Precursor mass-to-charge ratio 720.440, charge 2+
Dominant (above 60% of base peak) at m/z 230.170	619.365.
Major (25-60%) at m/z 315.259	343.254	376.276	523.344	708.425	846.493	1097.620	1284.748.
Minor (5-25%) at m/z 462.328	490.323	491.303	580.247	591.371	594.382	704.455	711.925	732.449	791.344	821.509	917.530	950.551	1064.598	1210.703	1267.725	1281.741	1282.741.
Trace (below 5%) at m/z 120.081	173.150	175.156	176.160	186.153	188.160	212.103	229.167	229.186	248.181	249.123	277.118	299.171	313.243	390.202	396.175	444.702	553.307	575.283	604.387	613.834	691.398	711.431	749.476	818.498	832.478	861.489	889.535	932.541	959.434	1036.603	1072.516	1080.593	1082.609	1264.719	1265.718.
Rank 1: [TMT6plex]-LFEINAFK[TMT6plex]
Chance of being right: 0.99
Also possible: nothing close
Molecular formula: C64[13C]8H112N12[15N]2O16; Theoretical neutral mass: 1438.8590 Da; Intensity explained: 79%; Cleavages seen: 7 of 7; Source protein: Uridine 5'-monophosphate synthase (r-l, Q01637); Location: 16-23; Organism: Drosophila melanogaster; Order taken from the database: none
What each peak is:
  120.081 imm. F
  230.170 whole tag
  249.123 internal-FE-CO
  277.118 internal-FE
  299.171 internal-INA
  315.259 a1
  343.254 b1
  376.276 y1
  390.202 internal-FEI
  462.328 a2
  490.323 b2
  523.344 y2
  591.371 a3
  594.382 y3
  619.365 b3
  691.398 y4-NH3
  704.455 a4
  708.425 y4
  711.431 p-H2O++
  711.925 p-NH3++
  732.449 b4
  818.498 a5
  821.509 y5
  846.493 b5
  889.535 a6
  917.530 b6
  932.541 y6-H2O
  950.551 y6
  1036.603 a7
  1064.598 b7
  1080.593 y7-NH3
  1097.620 y7

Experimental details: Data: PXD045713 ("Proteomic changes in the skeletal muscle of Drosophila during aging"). Species: Drosophila melanogaster. The sample: run type: fraction series; strain: w1118; material: thorax (skeletal muscle), male; mixed conditions: age 1 week and 8 weeks; fraction: 14. Digested with trypsin. Mass spectrometer Orbitrap Fusion, fragmentation HCD.